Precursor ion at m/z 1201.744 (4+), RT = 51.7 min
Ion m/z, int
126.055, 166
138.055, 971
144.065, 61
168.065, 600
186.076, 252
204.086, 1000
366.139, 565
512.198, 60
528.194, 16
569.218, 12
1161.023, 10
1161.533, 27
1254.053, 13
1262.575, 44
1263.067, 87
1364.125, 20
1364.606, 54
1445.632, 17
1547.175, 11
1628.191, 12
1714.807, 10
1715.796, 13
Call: not identified
Neutral mass: 4802.947 Da

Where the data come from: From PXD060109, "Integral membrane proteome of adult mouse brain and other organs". In terms of species, the sample is from Mus musculus. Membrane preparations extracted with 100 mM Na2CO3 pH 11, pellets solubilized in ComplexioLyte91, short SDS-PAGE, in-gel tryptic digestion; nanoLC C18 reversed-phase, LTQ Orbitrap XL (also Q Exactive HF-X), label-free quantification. Experimental condition: genotype: wild type; material: bladder; extract: integral membrane fraction (carbonate-extracted); time: adult. The peptides come from proteins digested with trypsin.